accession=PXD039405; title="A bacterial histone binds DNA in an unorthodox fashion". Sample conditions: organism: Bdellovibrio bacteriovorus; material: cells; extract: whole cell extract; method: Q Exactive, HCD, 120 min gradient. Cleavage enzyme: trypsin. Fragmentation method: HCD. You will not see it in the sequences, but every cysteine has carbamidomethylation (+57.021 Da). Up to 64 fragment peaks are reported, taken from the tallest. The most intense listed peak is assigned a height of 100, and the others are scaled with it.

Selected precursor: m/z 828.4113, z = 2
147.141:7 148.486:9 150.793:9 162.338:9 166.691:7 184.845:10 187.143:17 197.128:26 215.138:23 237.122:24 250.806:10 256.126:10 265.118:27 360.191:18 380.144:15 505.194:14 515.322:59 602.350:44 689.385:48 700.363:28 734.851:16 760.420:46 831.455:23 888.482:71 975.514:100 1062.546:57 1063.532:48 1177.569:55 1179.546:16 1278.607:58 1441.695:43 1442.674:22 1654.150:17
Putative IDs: {"ITYTDSSGAASSPTAVK": "99%"}
Explained intensity: 76%; Bonds covered: 11 of 16; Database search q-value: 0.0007; Source protein: Flagellin (fliC, P04949); Residues: 344-360; Neutral mass: 1654.808 Da
Peaks accounted for: 187.143 = a2 | 197.128 = b2-H2O | 215.138 = b2 | 237.122 = internal TY-CO | 265.118 = internal TY | 360.191 = b3-H2O | 380.144 = internal YTD | 515.322 = y5 | 602.350 = y6 | 689.385 = y7 | 760.420 = y8 | 831.455 = y9 | 888.482 = y10 | 975.514 = y11 | 1062.546 = y12 | 1177.569 = y13 | 1278.607 = y14 | 1441.695 = y15